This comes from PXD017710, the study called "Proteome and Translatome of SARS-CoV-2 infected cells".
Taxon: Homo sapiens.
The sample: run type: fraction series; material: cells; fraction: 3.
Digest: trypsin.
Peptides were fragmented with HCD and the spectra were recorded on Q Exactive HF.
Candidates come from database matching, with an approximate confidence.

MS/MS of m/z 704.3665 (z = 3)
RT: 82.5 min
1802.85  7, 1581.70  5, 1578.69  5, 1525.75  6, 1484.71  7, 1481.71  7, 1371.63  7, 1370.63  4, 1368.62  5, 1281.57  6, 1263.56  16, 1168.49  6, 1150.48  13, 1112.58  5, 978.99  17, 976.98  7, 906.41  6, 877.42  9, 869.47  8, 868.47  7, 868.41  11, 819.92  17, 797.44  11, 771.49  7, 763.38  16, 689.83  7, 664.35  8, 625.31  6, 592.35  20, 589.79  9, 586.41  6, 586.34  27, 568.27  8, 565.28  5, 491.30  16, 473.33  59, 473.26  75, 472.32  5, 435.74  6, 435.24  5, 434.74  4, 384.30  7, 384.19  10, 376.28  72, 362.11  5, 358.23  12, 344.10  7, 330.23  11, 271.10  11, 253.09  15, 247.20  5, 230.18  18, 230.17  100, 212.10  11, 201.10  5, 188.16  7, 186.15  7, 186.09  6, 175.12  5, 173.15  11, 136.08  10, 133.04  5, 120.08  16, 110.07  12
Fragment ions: y1 +K(+229.16) at 376.28; y2 +D at 491.30; y3 +T at 592.35; y8 at 1112.58; y12 at 1525.75; y12^2 at 763.38; y13^2 +L at 819.92; b1 +(+229.16)-Q at 358.23; b2 +D at 473.26; b3 +L at 586.34; b5 +PN at 797.44; b6 +A at 868.47; a1 at 330.23; intact tag at 230.17
Peptide: (+229.16)-QDLPNAMNAAEITDK(+229.16), carrying a sodium ion in place of a proton (+21.982 Da) at an undetermined site [probable, 90%]